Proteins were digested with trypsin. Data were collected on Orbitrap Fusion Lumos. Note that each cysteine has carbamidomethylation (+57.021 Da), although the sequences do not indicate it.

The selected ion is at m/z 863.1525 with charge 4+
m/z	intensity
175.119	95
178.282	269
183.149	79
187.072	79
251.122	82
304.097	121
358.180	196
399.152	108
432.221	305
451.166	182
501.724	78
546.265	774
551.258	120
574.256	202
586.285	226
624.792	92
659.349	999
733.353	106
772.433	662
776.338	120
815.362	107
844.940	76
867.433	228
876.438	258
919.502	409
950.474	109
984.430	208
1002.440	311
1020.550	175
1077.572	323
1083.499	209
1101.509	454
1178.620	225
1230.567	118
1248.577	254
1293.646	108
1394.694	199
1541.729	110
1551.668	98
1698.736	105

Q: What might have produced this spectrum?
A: ETGEVKDQDVFMGDFPIM(+15.99)TDTGTFIINGAER (99%)

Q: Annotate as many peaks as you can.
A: 175.119 y1+; 187.072 GE internal; 304.097 MGD internal; 358.180 PIM(+15.99) internal; 399.152 b4-H2O+; 432.221 y4+; 451.166 FMGD internal; 501.724 b9++; 546.265 y5+; 551.258 b10++; 574.256 PIM(+15.99)TD internal; 624.792 b11++; 659.349 y6+; 772.433 y7+; 776.338 b14++; 867.433 y16-H2O++; 876.438 y16++; 919.502 y8+; 984.430 b9-H2O+; 1002.440 b9+; 1020.550 y9+; 1077.572 y10+; 1083.499 b10-H2O+; 1101.509 b10+; 1178.620 y11+; 1230.567 b11-H2O+; 1248.577 b11+; 1293.646 y12+; 1394.694 y13+; 1541.729 y14+; 1551.668 b14+; 1698.736 b15+

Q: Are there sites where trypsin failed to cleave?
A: The chain stayed uncut after K6, which makes 1.

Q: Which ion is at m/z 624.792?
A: What appears at m/z 624.792 is b11++, namely the first 11 residues (ETGEVKDQDVF), charge 2+.

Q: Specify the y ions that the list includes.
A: y1, y4, y5, y6, y7, y8, y9, y10, y11, y12, y13, y14 and y16.